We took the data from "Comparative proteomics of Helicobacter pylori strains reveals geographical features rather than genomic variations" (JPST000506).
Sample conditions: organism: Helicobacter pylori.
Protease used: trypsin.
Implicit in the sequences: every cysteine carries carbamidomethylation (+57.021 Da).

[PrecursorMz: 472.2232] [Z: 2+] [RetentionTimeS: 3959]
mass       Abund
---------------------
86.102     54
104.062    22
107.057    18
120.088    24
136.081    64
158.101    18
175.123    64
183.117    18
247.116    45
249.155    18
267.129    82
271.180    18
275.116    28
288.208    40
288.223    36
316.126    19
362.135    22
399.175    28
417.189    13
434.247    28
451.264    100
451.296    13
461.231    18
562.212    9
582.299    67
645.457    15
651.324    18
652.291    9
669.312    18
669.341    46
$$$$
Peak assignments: y1 at 175.123; y2 at 288.208; y3 at 451.264; y4 at 582.299; y5 at 669.341; b3 at 362.135; y2-NH3 at 271.180; y3-NH3 at 434.247; y5-H2O at 651.324; y5-NH3 at 652.291; a2 at 247.116
Likeliest peptide: (pyro)-QYSMYLR - very high, 99%
Theoretical neutral mass: 942.4269 Da
Error: +5.2 ppm
Bonds covered: 5 of 6
Neutral mass: 942.432 Da